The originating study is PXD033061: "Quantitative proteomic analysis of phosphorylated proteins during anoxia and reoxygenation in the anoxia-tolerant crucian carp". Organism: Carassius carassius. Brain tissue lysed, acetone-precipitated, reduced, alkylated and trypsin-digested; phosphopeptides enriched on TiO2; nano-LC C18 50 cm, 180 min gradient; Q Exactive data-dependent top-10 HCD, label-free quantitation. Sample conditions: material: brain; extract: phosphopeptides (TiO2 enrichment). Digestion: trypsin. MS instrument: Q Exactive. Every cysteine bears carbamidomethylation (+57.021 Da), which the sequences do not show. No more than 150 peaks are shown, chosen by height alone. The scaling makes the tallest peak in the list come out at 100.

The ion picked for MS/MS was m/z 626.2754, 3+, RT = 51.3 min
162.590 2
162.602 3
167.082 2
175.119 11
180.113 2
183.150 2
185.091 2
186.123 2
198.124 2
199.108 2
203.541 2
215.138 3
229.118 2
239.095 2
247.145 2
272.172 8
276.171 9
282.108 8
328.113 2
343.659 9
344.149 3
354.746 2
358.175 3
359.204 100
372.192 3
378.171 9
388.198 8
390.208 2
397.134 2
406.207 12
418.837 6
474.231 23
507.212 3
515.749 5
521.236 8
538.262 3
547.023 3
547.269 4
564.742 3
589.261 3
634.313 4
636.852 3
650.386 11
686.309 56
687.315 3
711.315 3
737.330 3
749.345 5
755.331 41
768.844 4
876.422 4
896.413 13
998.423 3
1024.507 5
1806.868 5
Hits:
1. GGKYDLDFKS[Phospho]PDDPSR	0.99
Formula: C78H118N21O31P; Monoisotopic mass: 1875.8040 Da; Cleavages seen: 11 of 15; Protein: phosphopyruvate hydratase (eno1a, A0A6P6MKR9); Residues: 254-269; Observed mass: 1875.804 Da
Annotated peaks: 175.119 = y1 | 359.204 = y3 | 474.231 = y4 | 589.261 = y5 | 686.309 = y6 | 343.659 = y6++ | 564.742 = y9++ | 406.207 = b4 | 521.236 = b5 | 634.313 = b6 | 749.345 = b7 | 896.413 = b8 | 1024.507 = b9 | 755.331 = y7-H3PO4 | 378.171 = y7-H3PO4++ | 515.749 = y9-H3PO4++ | 768.844 = y13-H3PO4++ | 388.198 = b4-H2O | 547.269 = b10-H3PO4++ | 167.082 = internal-PS-H2O | 185.091 = internal-PS | 186.123 = internal-GK | 229.118 = internal-DL | 276.171 = internal-FK | 328.113 = internal-PDD | 687.315 = y6 isotope